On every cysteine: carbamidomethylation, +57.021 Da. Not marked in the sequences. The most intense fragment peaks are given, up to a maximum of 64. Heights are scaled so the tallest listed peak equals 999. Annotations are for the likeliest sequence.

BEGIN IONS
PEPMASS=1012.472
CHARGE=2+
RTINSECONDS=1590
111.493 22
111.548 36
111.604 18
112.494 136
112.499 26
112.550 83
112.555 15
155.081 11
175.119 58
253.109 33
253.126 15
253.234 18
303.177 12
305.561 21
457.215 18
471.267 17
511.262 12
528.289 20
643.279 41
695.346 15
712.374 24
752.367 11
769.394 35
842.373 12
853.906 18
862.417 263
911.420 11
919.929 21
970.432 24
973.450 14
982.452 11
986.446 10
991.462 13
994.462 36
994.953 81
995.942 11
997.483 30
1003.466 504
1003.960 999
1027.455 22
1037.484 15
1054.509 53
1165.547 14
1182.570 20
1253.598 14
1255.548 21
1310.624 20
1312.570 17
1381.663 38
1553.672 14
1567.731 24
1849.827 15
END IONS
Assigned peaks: y1 +R at 175.119; y3 +GA at 303.177; y5 +PA at 471.267; y6 +G at 528.289; y8 +PS at 712.374; y9 +G at 769.394; y11 +PM at 997.483; y12 +G at 1054.509; y13 +Q at 1182.570; y14 +A at 1253.598; y15 +G at 1310.624; y16 +A at 1381.663; y18 +GE at 1567.731; y19++ +R at 862.417; y20++ +D at 919.929; b4 at 457.215; b6 +GE at 643.279; b9 +AGA at 842.373; b10 +Q at 970.432; b11 +G at 1027.455; b13 +PM at 1255.548; b14 +G at 1312.570; b17 +PSG at 1553.672; b21 at 1849.827; y6-NH3 at 511.262; y8-NH3 at 695.346; y9-NH3 at 752.367; y12-NH3 at 1037.484; y13-NH3 at 1165.547; y19-NH3++ at 853.906; y20-NH3++ at 911.420; precursor-H2O++ at 1003.466; precursor-NH3++ at 1003.960; int. GP at 155.081
Suggested sequence: QGDRGEAGAQGPMGPSGPAGAR
Probability: 99%
Calculated monoisotopic mass: 2022.9290 Da | Share of listed intensity explained: 80% | Cleavages seen: 15 of 21 | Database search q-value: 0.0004 | From protein: Collagen alpha-1(II) chain (Col2a1, P28481) | Protein's organism: Mus musculus | Precursor neutral mass: 2022.929 Da | Residues the ladder does not order: Q1-G2, G5-E6, P12-M13, P15-S16, P18-A19, G20-A21

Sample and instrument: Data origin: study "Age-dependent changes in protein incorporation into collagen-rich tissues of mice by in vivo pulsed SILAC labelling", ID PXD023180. Origin (species): Mus musculus. The sample: treatment: pulsed SILAC heavy lysine diet. The sample was digested using trypsin. Fragmentation: HCD.